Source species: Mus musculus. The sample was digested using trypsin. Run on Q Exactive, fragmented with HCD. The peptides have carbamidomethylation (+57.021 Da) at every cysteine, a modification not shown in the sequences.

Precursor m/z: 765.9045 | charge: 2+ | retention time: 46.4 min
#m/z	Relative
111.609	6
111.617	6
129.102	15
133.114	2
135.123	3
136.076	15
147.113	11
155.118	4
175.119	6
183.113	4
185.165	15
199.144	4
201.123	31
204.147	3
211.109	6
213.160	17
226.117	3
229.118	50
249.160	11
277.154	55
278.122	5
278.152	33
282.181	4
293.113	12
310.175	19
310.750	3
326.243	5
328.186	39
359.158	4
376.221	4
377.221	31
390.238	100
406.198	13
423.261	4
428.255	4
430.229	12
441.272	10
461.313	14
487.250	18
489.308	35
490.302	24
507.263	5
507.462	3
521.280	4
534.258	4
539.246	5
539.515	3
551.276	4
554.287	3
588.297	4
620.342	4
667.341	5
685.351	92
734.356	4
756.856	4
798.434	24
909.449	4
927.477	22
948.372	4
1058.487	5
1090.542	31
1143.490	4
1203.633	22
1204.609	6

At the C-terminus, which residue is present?
Lysine (K)

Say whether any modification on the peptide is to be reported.
No, none.

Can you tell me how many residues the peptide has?
14 residues long.

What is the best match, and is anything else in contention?
1. EVVLYEIPTGPGEK (confidence 0.99)

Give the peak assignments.
147.11 [y1+], 430.23 [y4+], 487.25 [y5+], 588.30 [y6+], 685.35 [y7+], 798.43 [y8+], 927.48 [y9+], 1090.54 [y10+], 1203.63 [y11+], 229.12 [b2+], 328.19 [b3+], 441.27 [b4+], 129.10 [y1-H2O+], 667.34 [y7-H2O+], 211.11 [b2-H2O+], 310.18 [b3-H2O+], 423.26 [b4-H2O+], 201.12 [a2+], 185.17 [internal-VL-CO], 199.14 [internal-VV], 213.16 [internal-VL], 249.16 [internal-LY-CO], 277.15 [internal-LY], 293.11 [internal-YE], 376.22 [internal-VLY], 406.20 [internal-LYE], 539.25 [internal-PTGPGE], 136.08 [immonium Y]

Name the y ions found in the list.
y1, y4, y5, y6, y7, y8, y9, y10 and y11.